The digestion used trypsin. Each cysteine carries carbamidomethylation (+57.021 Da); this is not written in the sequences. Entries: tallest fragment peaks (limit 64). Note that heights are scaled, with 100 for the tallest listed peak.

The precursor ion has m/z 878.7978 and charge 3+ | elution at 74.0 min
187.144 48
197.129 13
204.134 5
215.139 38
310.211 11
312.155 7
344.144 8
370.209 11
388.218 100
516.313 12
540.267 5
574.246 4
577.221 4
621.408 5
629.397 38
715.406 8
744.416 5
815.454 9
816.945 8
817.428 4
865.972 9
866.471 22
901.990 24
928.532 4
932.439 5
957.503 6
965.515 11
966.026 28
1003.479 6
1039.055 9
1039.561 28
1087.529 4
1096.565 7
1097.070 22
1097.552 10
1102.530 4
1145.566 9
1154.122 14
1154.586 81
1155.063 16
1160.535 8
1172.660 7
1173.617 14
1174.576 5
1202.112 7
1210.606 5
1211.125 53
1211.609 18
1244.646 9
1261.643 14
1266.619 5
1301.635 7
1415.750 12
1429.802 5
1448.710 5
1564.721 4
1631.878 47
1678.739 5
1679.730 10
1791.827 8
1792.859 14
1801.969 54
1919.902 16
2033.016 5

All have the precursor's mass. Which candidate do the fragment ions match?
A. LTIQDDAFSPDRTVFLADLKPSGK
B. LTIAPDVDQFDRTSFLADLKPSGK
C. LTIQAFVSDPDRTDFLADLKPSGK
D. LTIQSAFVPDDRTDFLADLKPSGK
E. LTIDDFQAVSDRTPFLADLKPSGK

Pick E, LTIDDFQAVSDRTPFLADLKPSGK. Matched b and y ions stand at 12 for A, 11 for B, 11 for C, 11 for D and 20 for E.

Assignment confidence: 0.99
Fragment assignments: a2 (187.144), b2-H2O (197.129), y2 (204.134), b2 (215.139), b3-H2O (310.211), internal IDD (344.144), y4-H2O (370.209), y4 (388.218), y5 (516.313), b5-H2O (540.267), y6 (629.397), y13²⁺ (715.406), y7 (744.416), y8 (815.454), y16²⁺ (865.972), y9 (928.532), y18²⁺ (965.515), b18²⁺ (1003.479), y19²⁺ (1039.055), y20²⁺ (1096.565), y21-NH3²⁺ (1145.566), y11 (1172.660), y22-NH3²⁺ (1202.112), y22²⁺ (1210.606), b23²⁺ (1244.646), y13 (1429.802), y15 (1631.878), y17 (1801.969)